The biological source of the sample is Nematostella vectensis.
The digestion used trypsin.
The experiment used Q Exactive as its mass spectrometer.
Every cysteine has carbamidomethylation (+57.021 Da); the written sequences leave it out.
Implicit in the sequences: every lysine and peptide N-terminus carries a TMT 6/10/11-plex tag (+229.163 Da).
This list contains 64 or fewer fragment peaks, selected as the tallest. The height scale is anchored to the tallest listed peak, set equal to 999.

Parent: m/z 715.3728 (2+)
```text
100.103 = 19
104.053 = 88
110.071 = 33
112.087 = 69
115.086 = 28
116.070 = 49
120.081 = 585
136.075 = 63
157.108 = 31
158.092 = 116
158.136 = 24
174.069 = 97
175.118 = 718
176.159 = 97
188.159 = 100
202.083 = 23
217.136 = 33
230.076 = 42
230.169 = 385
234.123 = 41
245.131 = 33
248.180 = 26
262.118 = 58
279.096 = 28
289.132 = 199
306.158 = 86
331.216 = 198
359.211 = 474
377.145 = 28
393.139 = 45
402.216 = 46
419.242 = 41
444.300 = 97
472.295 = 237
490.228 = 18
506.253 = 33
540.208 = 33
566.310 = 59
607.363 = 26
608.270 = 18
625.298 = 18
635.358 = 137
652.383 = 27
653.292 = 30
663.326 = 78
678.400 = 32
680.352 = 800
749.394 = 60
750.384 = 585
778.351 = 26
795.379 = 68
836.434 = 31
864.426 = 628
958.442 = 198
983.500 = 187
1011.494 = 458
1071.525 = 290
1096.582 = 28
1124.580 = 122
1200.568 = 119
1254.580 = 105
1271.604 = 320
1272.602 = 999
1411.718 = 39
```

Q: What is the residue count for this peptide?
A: Length: 9 residues.

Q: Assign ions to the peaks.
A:
  175.12 y1
  306.16 y2
  419.24 y3
  566.31 y4
  680.35 y5
  795.38 y6
  958.44 y7
  1071.53 y8
  359.21 b1
  472.30 b2
  635.36 b3
  750.38 b4
  864.43 b5
  1011.49 b6
  1124.58 b7
  157.11 y1-H2O
  158.09 y1-NH3
  289.13 y2-NH3
  402.22 y3-NH3
  663.33 y5-NH3
  778.35 y6-NH3
  331.22 a1
  444.30 a2
  607.36 a3
  836.43 a5
  983.50 a6
  1096.58 a7
  202.08 internal-DN-CO
  217.14 internal-IM-CO
  230.08 internal-DN
  234.12 internal-NF-CO
  245.13 internal-IM
  262.12 internal-NF
  279.10 internal-YD
  377.15 internal-DNF
  393.14 internal-YDN
  490.23 internal-DNFI
  540.21 internal-YDNF
  104.05 Imm-M
  112.09 Imm-R-NH3
  120.08 Imm-F
  136.08 Imm-Y
  230.17 whole tag

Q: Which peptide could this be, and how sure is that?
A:
- EIYDNFIMR	99%

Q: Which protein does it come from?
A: G protein-coupled receptor kinase (NEMVEDRAFT_v1g246204, A7SMJ7), residues 107 to 115.

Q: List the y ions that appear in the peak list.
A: y1, y2, y3, y4, y5, y6, y7 and y8.

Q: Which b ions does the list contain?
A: b1, b2, b3, b4, b5, b6 and b7.